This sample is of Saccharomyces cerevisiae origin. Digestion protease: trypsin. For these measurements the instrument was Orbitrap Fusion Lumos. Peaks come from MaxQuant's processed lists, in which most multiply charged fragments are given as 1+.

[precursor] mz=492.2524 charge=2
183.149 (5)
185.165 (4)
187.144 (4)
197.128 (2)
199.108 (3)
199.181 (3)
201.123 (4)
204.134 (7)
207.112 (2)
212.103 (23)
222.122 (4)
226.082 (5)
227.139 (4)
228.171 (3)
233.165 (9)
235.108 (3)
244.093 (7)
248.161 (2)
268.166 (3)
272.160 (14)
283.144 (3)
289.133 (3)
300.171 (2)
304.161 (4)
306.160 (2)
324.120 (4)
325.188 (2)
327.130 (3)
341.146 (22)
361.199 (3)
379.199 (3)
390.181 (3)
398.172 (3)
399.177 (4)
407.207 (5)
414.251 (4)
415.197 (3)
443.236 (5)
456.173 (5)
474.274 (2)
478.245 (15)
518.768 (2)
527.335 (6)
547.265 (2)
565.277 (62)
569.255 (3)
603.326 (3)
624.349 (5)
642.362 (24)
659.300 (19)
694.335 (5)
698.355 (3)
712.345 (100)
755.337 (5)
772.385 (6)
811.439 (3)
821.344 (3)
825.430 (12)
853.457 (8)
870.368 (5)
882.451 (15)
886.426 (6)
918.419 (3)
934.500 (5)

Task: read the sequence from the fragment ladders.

Given a precursor m/z of 492.2524 and a charge of 2+, the neutral mass equals 982.490 Da.

y series read C-terminus first; origin at water plus a proton (19.018):
y2 306.160: +287.142 = a gap that fits M + R, or T + W (order open)
y3 407.207: +101.047 = T
y4 478.245: +71.038 = A
y5 565.277: +87.032 = S
y6 712.345: +147.068 = F
y7 825.430: +113.085 = L/I
y8 882.451: +57.021 = G
How far from the last y ion to MH+? 101.05 = T

Partial sequence: TGLFSAT[287.142]. Leu and Ile weigh the same, so both are written L.

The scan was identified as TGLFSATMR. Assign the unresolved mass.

Gap 287.142 -> MR (287.142)
Peptide mass: 982.491 Da (calculated).

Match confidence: 0.99
Ions assigned: 712.345 = y6, 565.277 = y5, 478.245 = y4, 882.451 = y8, 272.160 = b3, 825.430 = y7, 407.207 = y3, 694.335 = y6-H2O, 235.108 = internal FS, 283.144 = y5++, 390.181 = y3-NH3, 289.133 = y2-NH3, 306.160 = y2, 207.112 = internal FS-CO, 547.265 = y5-H2O